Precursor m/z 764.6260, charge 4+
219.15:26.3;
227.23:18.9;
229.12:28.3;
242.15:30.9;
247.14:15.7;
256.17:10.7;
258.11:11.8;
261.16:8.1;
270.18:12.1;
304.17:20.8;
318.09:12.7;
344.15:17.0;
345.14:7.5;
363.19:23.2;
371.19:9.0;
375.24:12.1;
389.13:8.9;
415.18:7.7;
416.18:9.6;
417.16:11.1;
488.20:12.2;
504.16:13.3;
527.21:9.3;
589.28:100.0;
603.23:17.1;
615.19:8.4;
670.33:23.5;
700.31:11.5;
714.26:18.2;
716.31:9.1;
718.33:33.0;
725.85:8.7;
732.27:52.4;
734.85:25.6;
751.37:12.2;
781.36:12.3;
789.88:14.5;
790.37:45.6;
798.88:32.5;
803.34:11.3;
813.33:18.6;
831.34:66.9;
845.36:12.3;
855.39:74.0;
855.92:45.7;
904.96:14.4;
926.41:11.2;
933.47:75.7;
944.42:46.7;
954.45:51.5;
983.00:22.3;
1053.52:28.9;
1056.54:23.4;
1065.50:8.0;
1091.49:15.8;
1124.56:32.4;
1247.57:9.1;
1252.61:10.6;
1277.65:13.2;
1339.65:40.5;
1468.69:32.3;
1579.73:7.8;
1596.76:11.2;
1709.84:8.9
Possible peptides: {"VEDASDDVIFVGVLQESQAVVHEPESEK": 0.99}
Modified residues: none | Calculated mass: 3054.4670 Da | Error: +2.6 ppm | Share of listed intensity explained: 87% | Bond coverage: 22 of 27 | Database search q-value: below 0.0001 | Neutral mass: 3054.475 Da | Order not shown by the fragments: V1-E2, P24-E25, S26-K28
Assigned peaks: internal FV-CO 219.15, b2 229.12, internal LQ 242.15, internal FV 247.14, internal VGV 256.17, internal QE 258.11, internal IF 261.16, internal GVL 270.18, internal FVG 304.17, internal SDD 318.09, b3 344.15, internal QES 345.14, y3 363.19, internal LQE 371.19, internal DASD 389.13, b4 415.18, internal ESQA 416.18, internal SDDV 417.16, y5 589.28, y12 2+ 670.33, y6-H2O 700.31, b7-H2O 714.26, y6 718.33, y13-H2O 2+ 725.85, b7 732.27, y13 2+ 734.85, y14-H2O 2+ 789.88, y14-NH3 2+ 790.37, y14 2+ 798.88, a8 803.34, b8-H2O 813.33, b8 831.34, y7 855.39, y16 2+ 904.96, b9-H2O 926.41, y17 2+ 933.47, b9 944.42, y8 954.45, y18 2+ 983.00, y9 1053.52, y19 2+ 1056.54, b10 1091.49, y10 1124.56, b12 1247.57, y11 1252.61, y23 2+ 1277.65, y12 1339.65, y13 1468.69, y14-NH3 1579.73, y14 1596.76, y15 1709.84

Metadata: The sample comes from Danio rerio. Digestion protease: trypsin. Dissociation method: HCD.